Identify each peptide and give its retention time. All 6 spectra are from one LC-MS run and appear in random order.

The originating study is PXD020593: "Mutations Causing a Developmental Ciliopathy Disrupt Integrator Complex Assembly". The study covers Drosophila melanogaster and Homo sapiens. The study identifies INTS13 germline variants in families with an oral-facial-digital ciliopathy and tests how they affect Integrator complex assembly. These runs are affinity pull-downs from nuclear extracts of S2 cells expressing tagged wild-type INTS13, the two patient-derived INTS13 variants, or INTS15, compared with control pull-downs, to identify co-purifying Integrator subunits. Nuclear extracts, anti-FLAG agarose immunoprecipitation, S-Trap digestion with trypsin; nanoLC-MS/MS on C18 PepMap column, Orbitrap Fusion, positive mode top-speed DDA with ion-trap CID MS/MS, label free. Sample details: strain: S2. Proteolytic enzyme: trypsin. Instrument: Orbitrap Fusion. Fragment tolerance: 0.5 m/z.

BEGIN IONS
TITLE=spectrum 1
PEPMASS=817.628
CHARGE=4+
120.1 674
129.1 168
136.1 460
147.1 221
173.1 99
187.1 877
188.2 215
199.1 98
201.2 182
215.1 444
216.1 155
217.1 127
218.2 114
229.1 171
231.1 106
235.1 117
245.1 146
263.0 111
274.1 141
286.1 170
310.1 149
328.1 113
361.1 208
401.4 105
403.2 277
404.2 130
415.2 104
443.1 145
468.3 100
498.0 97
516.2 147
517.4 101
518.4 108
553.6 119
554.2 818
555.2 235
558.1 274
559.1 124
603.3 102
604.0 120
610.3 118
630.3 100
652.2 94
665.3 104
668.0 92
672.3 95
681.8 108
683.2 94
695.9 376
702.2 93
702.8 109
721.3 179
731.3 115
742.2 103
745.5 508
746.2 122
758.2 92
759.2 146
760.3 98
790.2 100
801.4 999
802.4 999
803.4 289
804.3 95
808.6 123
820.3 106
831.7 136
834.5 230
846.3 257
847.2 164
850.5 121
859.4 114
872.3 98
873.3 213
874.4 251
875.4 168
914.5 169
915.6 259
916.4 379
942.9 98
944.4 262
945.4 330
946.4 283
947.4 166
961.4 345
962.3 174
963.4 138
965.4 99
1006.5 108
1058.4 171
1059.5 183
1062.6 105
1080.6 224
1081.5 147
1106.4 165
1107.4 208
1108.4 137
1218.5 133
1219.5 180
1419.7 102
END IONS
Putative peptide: ASDLEGKEFEFHVIPMVDDFDYEPFYK 98%
Identified fragments:
ion	m/z
y1	147.1
y2	310.1
y4	554.2
y5	683.2
y6	846.3
y7	961.4
y19++	1219.5
b3	274.1
b5	516.2
b10	1106.4
b12++	695.9
b13++	745.5
b15++	850.5
b17++	965.4
b19++	1080.6
y5-H2O	665.3
imm(F)	120.1
imm(Y)	136.1
y6 isotope	847.2
y7 isotope	962.3
Recorded at 33.7 min

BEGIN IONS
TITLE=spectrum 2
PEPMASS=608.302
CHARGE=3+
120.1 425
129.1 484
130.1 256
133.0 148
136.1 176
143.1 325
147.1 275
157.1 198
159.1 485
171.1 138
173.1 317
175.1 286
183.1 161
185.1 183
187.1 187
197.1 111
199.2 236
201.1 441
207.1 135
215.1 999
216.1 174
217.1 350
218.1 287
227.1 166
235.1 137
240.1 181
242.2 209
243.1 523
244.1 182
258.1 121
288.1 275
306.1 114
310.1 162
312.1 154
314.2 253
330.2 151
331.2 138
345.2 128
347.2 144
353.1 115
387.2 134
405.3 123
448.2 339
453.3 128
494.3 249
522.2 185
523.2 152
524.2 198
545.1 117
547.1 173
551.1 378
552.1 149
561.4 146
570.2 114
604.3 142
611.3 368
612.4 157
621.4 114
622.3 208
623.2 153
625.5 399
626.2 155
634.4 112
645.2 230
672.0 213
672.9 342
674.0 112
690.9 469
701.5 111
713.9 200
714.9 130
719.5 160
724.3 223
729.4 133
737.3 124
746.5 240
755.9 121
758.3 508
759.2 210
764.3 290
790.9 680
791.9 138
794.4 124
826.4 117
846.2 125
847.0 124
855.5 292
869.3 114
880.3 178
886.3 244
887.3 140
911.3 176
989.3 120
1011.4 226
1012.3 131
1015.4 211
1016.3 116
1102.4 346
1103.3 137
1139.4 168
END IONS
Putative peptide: LEAELQQMEEKFEAK 99%
Identified fragments:
ion	m/z
y1	147.1
y3	347.2
y4	494.3
y5	622.3
y7	880.3
y8	1011.4
y9	1139.4
y9++	570.2
y10++	634.4
y11++	690.9
y13++	790.9
y14++	855.5
b2	243.1
b3	314.2
y1-H2O	129.1
a2	215.1
imm(F)	120.1
y8 isotope	1012.3
Recorded at 24.0 min

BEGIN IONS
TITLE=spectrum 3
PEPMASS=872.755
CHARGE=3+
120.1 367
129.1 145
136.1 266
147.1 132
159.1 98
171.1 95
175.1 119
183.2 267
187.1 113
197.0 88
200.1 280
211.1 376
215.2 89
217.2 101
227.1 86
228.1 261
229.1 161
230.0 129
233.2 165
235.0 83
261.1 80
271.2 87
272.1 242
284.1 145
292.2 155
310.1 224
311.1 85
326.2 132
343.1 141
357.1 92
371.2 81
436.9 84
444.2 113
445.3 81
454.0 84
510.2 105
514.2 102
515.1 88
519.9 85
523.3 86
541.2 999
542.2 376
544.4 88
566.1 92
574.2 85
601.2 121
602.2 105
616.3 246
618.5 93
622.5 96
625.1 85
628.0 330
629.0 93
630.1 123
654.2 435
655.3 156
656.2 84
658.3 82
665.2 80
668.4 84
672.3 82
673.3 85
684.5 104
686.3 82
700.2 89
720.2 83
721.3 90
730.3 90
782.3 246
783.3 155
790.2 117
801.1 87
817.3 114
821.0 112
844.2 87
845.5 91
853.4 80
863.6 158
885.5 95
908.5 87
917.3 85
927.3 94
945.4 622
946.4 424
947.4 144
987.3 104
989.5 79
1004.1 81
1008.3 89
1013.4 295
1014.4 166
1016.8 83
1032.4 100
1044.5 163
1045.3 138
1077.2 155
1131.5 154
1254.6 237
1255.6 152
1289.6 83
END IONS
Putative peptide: NLDGDDSDDGSGTLPLVYQLPTAPR 99%
Identified fragments:
ion	m/z
y1	175.1
y2	272.1
y4	444.2
y5	541.2
y5++	271.2
y6	654.2
y7	782.3
y8	945.4
y9	1044.5
y11	1254.6
y11++	628.0
y12++	684.5
b2	228.1
b6	630.1
b13++	625.1
b15++	730.3
b2-NH3	211.1
b7-NH3	700.2
b3 or y3	343.1
imm(Y)	136.1
y5 isotope	542.2
y6 isotope	655.3
y7 isotope	783.3
y8 isotope	946.4
y9 isotope	1045.3
y11 isotope	1255.6
Recorded at 33.4 min

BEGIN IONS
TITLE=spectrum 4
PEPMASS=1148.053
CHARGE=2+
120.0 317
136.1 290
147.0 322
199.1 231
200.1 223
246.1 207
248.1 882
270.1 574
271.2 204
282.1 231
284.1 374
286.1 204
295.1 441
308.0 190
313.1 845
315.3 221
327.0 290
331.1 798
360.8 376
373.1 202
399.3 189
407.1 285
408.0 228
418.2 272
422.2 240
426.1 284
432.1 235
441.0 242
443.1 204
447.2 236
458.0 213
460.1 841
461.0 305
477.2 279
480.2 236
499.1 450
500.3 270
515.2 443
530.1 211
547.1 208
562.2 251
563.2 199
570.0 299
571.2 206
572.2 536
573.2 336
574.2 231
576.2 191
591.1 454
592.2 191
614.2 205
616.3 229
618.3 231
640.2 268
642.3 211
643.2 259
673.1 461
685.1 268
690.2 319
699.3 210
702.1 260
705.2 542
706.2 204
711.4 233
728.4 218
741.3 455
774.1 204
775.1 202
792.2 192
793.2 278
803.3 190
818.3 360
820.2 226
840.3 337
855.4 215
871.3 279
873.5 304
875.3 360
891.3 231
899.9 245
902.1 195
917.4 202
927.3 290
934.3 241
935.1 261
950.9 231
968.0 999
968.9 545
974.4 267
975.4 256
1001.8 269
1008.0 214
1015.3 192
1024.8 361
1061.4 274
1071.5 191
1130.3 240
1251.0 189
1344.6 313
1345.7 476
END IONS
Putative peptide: SC(cam)LPSQFMPGESGVISSLSPSK 99%
Identified fragments:
ion	m/z
y1	147.0
y3	331.1
y4	418.2
y6	618.3
y7	705.2
y8	818.3
y9	917.4
y10	974.4
y11	1061.4
y14	1344.6
y19++	968.0
y20++	1024.8
b2	248.1
b3	360.8
b4	458.0
b6	673.1
b7	820.2
b7-NH3	803.3
b8-NH3	934.3
a7	792.2
imm(F)	120.0
y7 isotope	706.2
Recorded at 29.4 min

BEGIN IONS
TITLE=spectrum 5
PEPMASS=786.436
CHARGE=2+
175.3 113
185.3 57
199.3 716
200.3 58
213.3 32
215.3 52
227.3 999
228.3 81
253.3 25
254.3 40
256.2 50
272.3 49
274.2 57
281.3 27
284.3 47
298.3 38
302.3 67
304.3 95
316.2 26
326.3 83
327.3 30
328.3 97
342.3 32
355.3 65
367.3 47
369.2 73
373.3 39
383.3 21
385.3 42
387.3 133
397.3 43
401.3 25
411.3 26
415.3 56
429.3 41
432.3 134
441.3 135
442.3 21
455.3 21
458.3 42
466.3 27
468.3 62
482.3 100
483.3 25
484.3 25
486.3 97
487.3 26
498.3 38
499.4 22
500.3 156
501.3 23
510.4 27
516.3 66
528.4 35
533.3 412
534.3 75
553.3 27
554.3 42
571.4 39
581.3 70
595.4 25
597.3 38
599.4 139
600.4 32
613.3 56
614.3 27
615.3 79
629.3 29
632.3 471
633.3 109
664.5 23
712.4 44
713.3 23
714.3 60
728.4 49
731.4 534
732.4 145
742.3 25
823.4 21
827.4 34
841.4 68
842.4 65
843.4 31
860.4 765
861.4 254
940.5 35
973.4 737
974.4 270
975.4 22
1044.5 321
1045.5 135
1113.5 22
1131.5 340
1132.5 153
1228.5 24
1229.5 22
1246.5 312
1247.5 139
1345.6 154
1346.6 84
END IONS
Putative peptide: LLVDSALEVVTQER 99%
Identified fragments:
ion	m/z
y1	175.3
y2	304.3
y3	432.3
y4	533.3
y5	632.3
y6	731.4
y7	860.4
y8	973.4
y9	1044.5
y10	1131.5
y11	1246.5
y12	1345.6
b2	227.3
b3	326.3
b4	441.3
b5	528.4
b6	599.4
b7	712.4
b8	841.4
b9	940.5
y3-NH3	415.3
y4-NH3	516.3
y6-NH3	714.3
y10-H2O	1113.5
b5-H2O	510.4
b6-H2O	581.3
b8-H2O	823.4
a2	199.3
a3	298.3
a5	500.3
a6	571.4
b4 isotope	442.3
y4 isotope	534.3
b6 isotope	600.4
y5 isotope	633.3
y6 isotope	732.4
y7 isotope	861.4
y8 isotope	974.4
y9 isotope	1045.5
y10 isotope	1132.5
y11 isotope	1247.5
y12 isotope	1346.6
Recorded at 30.3 min

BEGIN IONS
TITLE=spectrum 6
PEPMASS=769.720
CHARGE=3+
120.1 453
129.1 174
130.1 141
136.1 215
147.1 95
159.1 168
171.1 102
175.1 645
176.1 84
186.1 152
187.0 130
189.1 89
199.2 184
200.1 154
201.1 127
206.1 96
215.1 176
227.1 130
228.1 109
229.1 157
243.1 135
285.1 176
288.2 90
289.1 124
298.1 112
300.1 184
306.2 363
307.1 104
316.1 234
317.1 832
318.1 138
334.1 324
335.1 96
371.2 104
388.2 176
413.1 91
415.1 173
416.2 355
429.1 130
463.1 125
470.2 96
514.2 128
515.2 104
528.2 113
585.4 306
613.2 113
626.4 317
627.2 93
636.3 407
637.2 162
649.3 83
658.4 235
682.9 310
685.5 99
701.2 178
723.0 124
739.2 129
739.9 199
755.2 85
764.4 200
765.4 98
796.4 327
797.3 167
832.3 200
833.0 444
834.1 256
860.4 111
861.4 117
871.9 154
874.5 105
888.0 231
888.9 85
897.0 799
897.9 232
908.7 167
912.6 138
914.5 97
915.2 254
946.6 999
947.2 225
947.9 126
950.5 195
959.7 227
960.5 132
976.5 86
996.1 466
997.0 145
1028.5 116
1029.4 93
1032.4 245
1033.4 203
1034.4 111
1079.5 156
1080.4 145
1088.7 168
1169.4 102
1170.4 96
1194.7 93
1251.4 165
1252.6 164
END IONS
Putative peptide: MGQVVEADILGDEWKGYQLR 99%
Identified fragments:
ion	m/z
y1	175.1
y2	288.2
y5	636.3
y6	764.4
y7	950.5
y8	1079.5
y9	1194.7
y10++	626.4
y11++	682.9
y12++	739.9
y15++	897.0
y17++	996.1
y19++	1088.7
b2	189.1
b3	317.1
b2-H2O	171.1
b3-NH3	300.1
a3	289.1
a4	388.2
b4 or y3	416.2
y16++ or b17++	946.6
imm(Y)	136.1
imm(W)	159.1
y5 isotope	637.2
y6 isotope	765.4
Recorded at 28.5 min